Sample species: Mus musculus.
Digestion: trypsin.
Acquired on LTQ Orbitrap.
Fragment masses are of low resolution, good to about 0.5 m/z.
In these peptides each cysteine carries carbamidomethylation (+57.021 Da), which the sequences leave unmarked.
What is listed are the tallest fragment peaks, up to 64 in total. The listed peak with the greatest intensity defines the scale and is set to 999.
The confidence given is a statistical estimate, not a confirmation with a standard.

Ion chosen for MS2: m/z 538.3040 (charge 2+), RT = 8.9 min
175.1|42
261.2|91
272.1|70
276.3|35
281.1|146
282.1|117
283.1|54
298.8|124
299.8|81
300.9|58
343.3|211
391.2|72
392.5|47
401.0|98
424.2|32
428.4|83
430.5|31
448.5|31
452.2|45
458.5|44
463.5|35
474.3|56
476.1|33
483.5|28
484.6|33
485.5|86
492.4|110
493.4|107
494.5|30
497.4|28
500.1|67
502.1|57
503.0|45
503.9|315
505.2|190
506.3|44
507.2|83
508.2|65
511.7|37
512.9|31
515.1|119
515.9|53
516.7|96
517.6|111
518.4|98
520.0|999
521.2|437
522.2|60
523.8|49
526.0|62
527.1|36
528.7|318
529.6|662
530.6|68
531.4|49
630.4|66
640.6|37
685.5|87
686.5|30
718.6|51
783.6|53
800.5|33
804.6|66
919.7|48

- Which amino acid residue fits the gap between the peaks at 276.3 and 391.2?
  The step is 114.9; aspartate (D) has residue mass 115.0 and matches it.

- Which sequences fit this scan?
  1) FKDKERPR	fairly confident, 90%

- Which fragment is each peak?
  {"y1": 175.1, "y2": 272.1, "b2": 276.3, "y5 2+": 343.3, "b3": 391.2, "y6 2+": 401.0, "y3": 428.4, "prec-H2O 2+": 529.6, "b5-H2O": 630.4, "y5": 685.5, "y5 isotope": 686.5, "y6": 800.5, "b6": 804.6}